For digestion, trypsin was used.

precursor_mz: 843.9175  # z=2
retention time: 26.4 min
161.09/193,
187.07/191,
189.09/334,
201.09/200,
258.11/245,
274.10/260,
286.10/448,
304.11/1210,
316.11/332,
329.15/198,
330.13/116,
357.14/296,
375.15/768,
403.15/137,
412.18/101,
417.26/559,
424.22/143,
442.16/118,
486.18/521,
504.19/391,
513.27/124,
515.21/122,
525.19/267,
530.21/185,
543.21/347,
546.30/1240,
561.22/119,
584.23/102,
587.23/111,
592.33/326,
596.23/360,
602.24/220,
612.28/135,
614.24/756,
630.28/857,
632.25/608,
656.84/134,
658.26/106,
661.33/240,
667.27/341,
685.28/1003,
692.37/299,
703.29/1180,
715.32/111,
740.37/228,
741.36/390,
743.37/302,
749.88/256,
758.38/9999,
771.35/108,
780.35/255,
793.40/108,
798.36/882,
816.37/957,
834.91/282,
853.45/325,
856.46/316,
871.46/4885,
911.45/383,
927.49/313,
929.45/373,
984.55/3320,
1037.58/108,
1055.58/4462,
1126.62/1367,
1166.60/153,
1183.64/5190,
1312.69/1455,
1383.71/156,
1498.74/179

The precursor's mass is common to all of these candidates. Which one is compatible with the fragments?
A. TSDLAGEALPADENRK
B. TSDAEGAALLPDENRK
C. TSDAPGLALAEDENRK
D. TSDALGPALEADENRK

B, that is, TSDAEGAALLPDENRK. Ion types: b and y; matched: 10 for A, 26 for B, 13 for C and 13 for D.

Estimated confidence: 0.99
Assigned peaks:
| m/z | ion |
|---|---|
| 161.09 | a2+ |
| 187.07 | int(DA) |
| 189.09 | b2+ |
| 201.09 | int(AE) |
| 258.11 | int(AEG) |
| 274.10 | int(SDA) |
| 286.10 | b3-H2O+ |
| 304.11 | b3+ |
| 316.11 | int(DAE) |
| 329.15 | int(AEGA) |
| 357.14 | b4-H2O+ |
| 375.15 | b4+ |
| 403.15 | int(SDAE) |
| 417.26 | y3+ |
| 486.18 | b5-H2O+ |
| 504.19 | b5+ |
| 543.21 | b6-H2O+ |
| 546.30 | y4+ |
| 561.22 | b6+ |
| 592.33 | y11++ |
| 612.28 | int(PDENR) |
| 614.24 | b7-H2O+ |
| 632.25 | b7+ |
| 656.84 | y12++ |
| 661.33 | y5+ |
| 685.28 | b8-H2O+ |
| 692.37 | y13++ |
| 703.29 | b8+ |
| 740.37 | y6-H2O+ |
| 741.36 | y6-NH3+ |
| 749.88 | y14++ |
| 758.38 | y6+ |
| 793.40 | y15++ |
| 798.36 | b9-H2O+ |
| 816.37 | b9+ |
| 834.91 | p-H2O++ |
| 853.45 | y7-H2O+ |
| 871.46 | y7+ |
| 911.45 | b10-H2O+ |
| 929.45 | b10+ |
| 984.55 | y8+ |
| 1037.58 | y9-H2O+ |
| 1055.58 | y9+ |
| 1126.62 | y10+ |
| 1183.64 | y11+ |
| 1312.69 | y12+ |
| 1383.71 | y13+ |
| 1498.74 | y14+ |